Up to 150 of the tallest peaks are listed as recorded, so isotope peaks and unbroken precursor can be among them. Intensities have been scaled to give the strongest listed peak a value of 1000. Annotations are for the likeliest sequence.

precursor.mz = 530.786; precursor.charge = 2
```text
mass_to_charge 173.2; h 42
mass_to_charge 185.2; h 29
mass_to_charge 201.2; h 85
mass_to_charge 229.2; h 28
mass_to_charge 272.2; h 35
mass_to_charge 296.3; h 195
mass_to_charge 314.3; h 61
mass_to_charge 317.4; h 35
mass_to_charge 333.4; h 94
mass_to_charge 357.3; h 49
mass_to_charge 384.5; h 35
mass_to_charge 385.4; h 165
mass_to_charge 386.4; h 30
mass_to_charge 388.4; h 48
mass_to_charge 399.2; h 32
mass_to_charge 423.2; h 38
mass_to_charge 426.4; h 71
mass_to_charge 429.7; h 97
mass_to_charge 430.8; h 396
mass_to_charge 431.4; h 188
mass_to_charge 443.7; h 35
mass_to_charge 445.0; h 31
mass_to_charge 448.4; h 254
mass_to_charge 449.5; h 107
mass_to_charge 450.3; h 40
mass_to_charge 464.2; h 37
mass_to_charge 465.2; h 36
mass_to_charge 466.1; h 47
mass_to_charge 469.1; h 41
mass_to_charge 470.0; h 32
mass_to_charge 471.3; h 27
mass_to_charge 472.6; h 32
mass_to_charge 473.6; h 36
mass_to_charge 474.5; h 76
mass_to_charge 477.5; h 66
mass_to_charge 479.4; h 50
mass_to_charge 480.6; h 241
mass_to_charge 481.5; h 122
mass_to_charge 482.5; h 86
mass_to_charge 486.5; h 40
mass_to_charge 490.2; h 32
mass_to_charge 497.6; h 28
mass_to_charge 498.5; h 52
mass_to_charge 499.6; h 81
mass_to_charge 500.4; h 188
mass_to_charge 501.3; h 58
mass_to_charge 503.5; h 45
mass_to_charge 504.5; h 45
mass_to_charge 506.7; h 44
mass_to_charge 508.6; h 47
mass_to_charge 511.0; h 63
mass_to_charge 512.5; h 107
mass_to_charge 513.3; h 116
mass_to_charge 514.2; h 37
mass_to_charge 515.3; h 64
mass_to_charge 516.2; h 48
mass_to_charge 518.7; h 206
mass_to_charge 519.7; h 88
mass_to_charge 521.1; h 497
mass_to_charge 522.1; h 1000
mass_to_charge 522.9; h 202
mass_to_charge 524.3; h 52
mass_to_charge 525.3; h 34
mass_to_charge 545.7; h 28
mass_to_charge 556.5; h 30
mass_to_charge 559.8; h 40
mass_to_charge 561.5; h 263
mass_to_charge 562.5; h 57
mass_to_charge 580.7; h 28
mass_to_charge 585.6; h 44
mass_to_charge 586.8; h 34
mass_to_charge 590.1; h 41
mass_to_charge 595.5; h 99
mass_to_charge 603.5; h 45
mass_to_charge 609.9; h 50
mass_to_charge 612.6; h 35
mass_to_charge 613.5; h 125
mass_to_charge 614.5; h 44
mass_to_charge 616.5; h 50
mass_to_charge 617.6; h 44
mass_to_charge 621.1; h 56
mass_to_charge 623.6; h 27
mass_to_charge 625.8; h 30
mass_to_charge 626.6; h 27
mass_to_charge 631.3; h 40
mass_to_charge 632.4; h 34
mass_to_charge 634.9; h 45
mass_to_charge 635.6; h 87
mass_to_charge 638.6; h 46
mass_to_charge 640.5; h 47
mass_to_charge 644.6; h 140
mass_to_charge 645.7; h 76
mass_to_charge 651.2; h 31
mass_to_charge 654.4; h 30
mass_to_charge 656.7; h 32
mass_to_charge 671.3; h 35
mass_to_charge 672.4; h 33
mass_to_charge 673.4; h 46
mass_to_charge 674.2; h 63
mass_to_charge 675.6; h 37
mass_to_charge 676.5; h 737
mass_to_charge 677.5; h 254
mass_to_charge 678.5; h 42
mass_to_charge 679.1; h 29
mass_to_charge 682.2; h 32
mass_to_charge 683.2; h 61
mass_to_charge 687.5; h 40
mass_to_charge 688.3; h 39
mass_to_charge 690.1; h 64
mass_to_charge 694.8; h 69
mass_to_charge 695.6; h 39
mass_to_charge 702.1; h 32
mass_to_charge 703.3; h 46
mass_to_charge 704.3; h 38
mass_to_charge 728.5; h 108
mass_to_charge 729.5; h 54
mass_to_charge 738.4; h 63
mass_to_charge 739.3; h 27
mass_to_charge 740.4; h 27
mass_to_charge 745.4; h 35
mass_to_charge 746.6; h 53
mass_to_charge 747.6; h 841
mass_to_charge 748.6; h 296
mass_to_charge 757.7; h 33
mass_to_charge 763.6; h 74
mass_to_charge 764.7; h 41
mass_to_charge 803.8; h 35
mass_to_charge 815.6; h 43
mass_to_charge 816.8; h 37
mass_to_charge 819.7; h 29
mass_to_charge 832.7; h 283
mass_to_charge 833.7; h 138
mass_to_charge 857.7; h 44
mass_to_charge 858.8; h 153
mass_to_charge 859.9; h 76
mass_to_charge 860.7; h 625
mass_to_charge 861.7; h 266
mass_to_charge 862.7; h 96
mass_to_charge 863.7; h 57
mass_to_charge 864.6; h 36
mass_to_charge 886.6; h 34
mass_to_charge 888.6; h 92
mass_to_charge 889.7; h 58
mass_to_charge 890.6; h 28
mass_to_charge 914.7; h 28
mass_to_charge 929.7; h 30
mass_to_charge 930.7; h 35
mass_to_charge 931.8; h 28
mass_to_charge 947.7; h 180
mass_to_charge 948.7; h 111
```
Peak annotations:
- y3, 333.4
- y4, 448.4
- y5, 561.5
- y6, 676.5
- y7, 747.6
- y8, 860.7
- y8^2, 430.8
- y9, 947.7
- b2, 201.2
- b3, 314.3
- b4, 385.4
- b5, 500.4
- b6, 613.5
- b7, 728.5
- b8, 815.6
- b9, 886.6
- b3-18, 296.3
- b6-18, 595.5
- prec-18^2, 522.1
- b4 iso1, 386.4
- y4 iso1, 449.5
- b5 iso1, 501.3
- y5 iso1, 562.5
- b6 iso1, 614.5
- y6 iso1, 677.5
- y7 iso1, 748.6
- y8 iso1, 861.7
- y9 iso1, 948.7
Proposed peptides:
1. LSLADLDSAR (high)
Modified residues: none
Calculated mass: 1059.5560 Da
Bonds covered: 9 of 9
From protein: VHS domain-containing protein (SELMODRAFT_269934, D8TA87)
Location: 99-108
Order not fixed by the main ion series: none

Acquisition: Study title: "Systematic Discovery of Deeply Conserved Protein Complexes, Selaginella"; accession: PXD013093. This one is from Selaginella moellendorffii. Recorded for this sample: run type: fraction series; material: green tissue; extract: native protein extract, size exclusion chromatography; fraction: SEC fraction 23. Digestion of the proteins employed trypsin. The instrument in this experiment was Orbitrap Fusion Lumos. Low-resolution MS/MS; allow 0.5 m/z on fragment masses.